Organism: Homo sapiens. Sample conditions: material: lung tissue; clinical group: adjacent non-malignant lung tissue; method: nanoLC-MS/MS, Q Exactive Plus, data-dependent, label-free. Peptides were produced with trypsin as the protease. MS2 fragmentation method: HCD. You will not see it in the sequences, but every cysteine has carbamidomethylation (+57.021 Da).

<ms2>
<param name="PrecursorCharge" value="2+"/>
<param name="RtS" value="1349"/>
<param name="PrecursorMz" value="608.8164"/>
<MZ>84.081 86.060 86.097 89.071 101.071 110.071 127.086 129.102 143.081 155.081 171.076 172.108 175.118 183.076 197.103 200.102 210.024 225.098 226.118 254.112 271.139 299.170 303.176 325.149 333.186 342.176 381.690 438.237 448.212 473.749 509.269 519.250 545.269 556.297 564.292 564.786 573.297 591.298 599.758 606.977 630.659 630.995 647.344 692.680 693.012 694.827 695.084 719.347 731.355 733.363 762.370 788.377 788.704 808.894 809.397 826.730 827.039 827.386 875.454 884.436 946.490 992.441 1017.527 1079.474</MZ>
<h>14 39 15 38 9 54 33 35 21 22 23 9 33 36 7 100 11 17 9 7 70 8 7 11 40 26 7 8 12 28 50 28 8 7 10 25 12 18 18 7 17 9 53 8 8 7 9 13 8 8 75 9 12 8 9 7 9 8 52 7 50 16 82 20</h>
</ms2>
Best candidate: AQAALDKAN[Deamidated]ASR
Probability: 0.99
Also possible: none close
Mods: deamidation on N9; Molecular formula: C49H85N17O19; Backbone bonds with an ion: 10 of 11; Source protein: Laminin subunit beta-2 (LAMB2, P55268); Taxon: Homo sapiens; Residues whose order the peaks leave open: A10-S11
Identified fragments:
m/z 175.12: y_1 +R
m/z 333.19: y_3 +AS
m/z 448.21: y_4 +N[Deamidated]
m/z 519.25: y_5 +A
m/z 647.34: y_6 +K
m/z 762.37: y_7 +D
m/z 381.69: y_7++
m/z 875.45: y_8 +L
m/z 946.49: y_9 +A
m/z 473.75: y_9++
m/z 1017.53: y_10 +A
m/z 509.27: y_10++
m/z 573.30: y_11++ +Q
m/z 200.10: b_2 +AQ
m/z 271.14: b_3 +A
m/z 342.18: b_4 +A
m/z 884.44: b_9
m/z 564.29: y_11-H2O++
m/z 564.79: y_11-NH3++
m/z 183.08: b_2-NH3
m/z 254.11: b_3-NH3
m/z 325.15: b_4-NH3
m/z 172.11: a_2
m/z 143.08: int(AA)
m/z 84.08: imm K-NH3
m/z 86.10: imm L/I
m/z 101.07: imm Q